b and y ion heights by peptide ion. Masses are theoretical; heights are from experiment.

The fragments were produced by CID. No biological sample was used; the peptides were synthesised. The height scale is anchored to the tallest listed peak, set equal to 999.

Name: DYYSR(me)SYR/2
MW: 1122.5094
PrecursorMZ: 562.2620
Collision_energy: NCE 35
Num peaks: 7
175.119 20 y_1
279.098 20 b_2
423.217 20 y_6²⁺
425.214 30 y_3
504.749 999 y_7²⁺
786.342 10 b_6
949.405 50 b_7

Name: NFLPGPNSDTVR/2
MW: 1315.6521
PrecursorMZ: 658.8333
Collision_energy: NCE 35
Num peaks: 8
262.119 100 b_2
375.235 460 y_3
471.736 280 y_9²⁺
472.255 40 b_4
528.278 160 y_10²⁺
845.411 20 y_8
942.432 999 b_9
1055.548 30 y_10

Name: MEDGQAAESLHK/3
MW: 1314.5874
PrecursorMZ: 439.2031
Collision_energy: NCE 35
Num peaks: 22
147.113 30 y_1
199.132 10 y_3²⁺
242.648 20 y_4²⁺
261.090 190 b_2
284.172 30 y_2
307.169 20 y_5²⁺
342.687 50 y_6²⁺
376.117 30 b_3
378.206 40 y_7²⁺
397.256 30 y_3
433.139 100 b_4
470.746 300 y_9²⁺
484.288 160 y_4
528.259 999 y_10²⁺
561.197 60 b_5
585.248 90 b_11²⁺
592.781 899 y_11²⁺
613.330 130 y_5
632.234 70 b_6
684.367 100 y_6
703.272 10 b_7
755.405 70 y_7

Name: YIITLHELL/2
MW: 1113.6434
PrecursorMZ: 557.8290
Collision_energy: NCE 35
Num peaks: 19
245.186 40 y_2
277.155 470 b_2
312.689 20 y_5²⁺
371.218 10 b_6²⁺
390.239 120 b_3
419.755 80 y_7²⁺
435.740 50 b_7²⁺
476.297 20 y_8²⁺
491.286 130 b_4
492.282 340 b_8²⁺
511.287 110 y_4
604.370 20 b_5
624.372 100 y_5
725.419 350 y_6
741.429 30 b_6
838.503 999 y_7
870.472 110 b_7
951.587 10 y_8
983.556 230 b_8

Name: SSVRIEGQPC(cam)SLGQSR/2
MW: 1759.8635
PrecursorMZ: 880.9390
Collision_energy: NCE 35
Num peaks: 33
262.151 10 y_2
390.210 20 y_3
430.241 110 b_4
447.231 60 y_4
477.754 10 b_9²⁺
516.748 20 y_9²⁺
543.325 50 b_5
545.259 100 y_10²⁺
557.769 10 b_10²⁺
560.315 40 y_5
609.780 20 y_11²⁺
647.347 100 y_6
666.322 210 y_12²⁺
672.367 519 b_6
686.338 10 b_13²⁺
729.389 70 b_7
744.373 50 y_13²⁺
793.907 70 y_14²⁺
807.378 30 y_7
837.423 30 y_15²⁺
857.448 689 b_8
904.431 619 y_8
954.500 20 b_9
1032.489 50 y_9
1089.511 999 y_10
1114.531 70 b_10
1201.563 100 b_11
1218.553 230 y_11
1314.647 130 b_12
1331.637 260 y_12
1371.669 70 b_13
1499.727 60 b_14
1586.759 60 b_15

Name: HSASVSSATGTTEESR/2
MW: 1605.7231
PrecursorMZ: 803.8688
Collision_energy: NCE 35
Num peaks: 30
225.098 20 b_2
262.151 80 y_2
296.135 80 b_3
383.167 80 b_4
391.194 20 y_3
482.236 170 b_5
520.236 40 y_4
569.268 120 b_6
621.284 130 y_5
656.300 100 b_7
673.297 40 b_14²⁺
716.813 40 b_15²⁺
722.332 110 y_6
727.337 220 b_8
735.339 30 y_15²⁺
779.353 539 y_7
828.385 110 b_9
880.401 440 y_8
885.406 50 b_10
951.438 310 y_9
986.454 100 b_11
1038.470 490 y_10
1087.501 20 b_12
1125.502 999 y_11
1216.544 70 b_13
1224.570 240 y_12
1311.602 380 y_13
1345.587 100 b_14
1382.639 709 y_14
1469.671 180 y_15